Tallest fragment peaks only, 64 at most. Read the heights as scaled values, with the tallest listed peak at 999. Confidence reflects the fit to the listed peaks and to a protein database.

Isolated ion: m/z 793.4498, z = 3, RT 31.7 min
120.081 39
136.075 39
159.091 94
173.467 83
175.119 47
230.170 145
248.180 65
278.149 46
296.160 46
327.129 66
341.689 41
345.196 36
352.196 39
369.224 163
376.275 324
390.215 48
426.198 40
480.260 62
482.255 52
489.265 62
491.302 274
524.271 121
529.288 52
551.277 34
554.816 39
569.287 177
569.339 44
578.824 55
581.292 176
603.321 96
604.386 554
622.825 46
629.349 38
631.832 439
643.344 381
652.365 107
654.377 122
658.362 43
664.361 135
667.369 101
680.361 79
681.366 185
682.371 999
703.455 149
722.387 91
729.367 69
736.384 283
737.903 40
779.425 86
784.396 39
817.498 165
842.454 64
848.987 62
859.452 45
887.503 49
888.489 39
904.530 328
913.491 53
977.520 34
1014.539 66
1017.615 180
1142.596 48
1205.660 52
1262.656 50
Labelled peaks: 376.275 is y1 +K(tmt), 491.302 is y2 +D, 604.386 is y3 +I, 703.455 is y4 +V, 817.498 is y5 +N, 904.530 is y6 +S, 1017.615 is y7 +L, 848.987 is y14++, 345.196 is b1 +(tmt)-D, 482.255 is b2 +H, 569.287 is b3 +S, 682.371 is b4 +L, 341.689 is b4++, 779.425 is b5 +P, 390.215 is b5++, 977.520 is b7 +PT, 489.265 is b7++, 603.321 is b9++ +LN(deam), 1262.656 is b10 +G, 631.832 is b10++, 681.366 is b11++ +V, 737.903 is b12++ +L, 887.503 is y6-NH3, 551.277 is b3-H2O, 664.361 is b4-H2O, 480.260 is b7-H2O++, 622.825 is b10-H2O++, 654.377 is a4, 278.149 is int. PPT-H2O, 296.160 is int. PPT, 524.271 is int. PPTLN(deam), 581.292 is int. PPTLN(deam)G, 230.170 is intact tag
Top hit: (tmt)-DHSLPPTLN(deam)GVLSNVIDK(tmt) (95%)
PTMs: a TMT 6/10/11-plex tag on the N-terminus, deamidation on N9 and a TMT 6/10/11-plex tag on K18 | Molecular formula: C100[13C]8H178N24[15N]2O33 | Precursor mass error: +0.7 ppm | Explained intensity: 69% | Bond coverage: 15 of 17 | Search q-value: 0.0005 | Species: Chaetomium thermophilum | Measured neutral mass: 2377.328 Da | Order not shown by the fragments: P6-T7, L8-N9

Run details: Biological source: Thermochaetoides thermophila. Conditions of this sample: strain: CGMCC 3.17990; material: mycelium; medium: CCM medium; time: 3 days growth; temperature: 30, 50 and 55 °C mixed in one TMT set; fraction: 4. The enzyme used for digestion was trypsin. Fragmentation was carried out by HCD, with Q Exactive Plus as the instrument.